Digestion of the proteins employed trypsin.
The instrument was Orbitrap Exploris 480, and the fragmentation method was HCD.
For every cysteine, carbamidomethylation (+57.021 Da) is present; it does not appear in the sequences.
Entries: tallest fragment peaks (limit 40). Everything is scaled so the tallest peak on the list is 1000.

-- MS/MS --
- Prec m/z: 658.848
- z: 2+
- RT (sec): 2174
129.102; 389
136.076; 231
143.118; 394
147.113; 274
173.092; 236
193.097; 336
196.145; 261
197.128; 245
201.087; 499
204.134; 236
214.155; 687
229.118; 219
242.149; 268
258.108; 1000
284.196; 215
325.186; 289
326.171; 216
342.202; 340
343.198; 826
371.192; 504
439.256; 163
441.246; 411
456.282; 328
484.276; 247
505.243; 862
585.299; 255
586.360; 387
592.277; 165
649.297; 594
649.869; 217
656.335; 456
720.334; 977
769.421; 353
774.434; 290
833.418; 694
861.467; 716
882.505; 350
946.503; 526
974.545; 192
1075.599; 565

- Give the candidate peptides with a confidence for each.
  AEGILIAGSPGM[Oxidation]GK (0.99)

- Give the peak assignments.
  129.10 [y1-H2O]; 147.11 [y1]; 173.09 [a2]; 201.09 [b2]; 204.13 [y2]; 242.15 [int IAG]; 258.11 [b3]; 284.20 [int GIL]; 343.20 [a4]; 371.19 [b4]; 441.25 [y5-CH4SO]; 456.28 [a5]; 484.28 [b5]; 505.24 [y5]; 585.30 [y7-CH4SO]; 592.28 [y6]; 649.30 [y7]; 656.34 [y8-CH4SO]; 720.33 [y8]; 769.42 [y9-CH4SO]; 833.42 [y9]; 882.51 [y10-CH4SO]; 946.50 [y10]

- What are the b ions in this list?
  b2, b3, b4 and b5.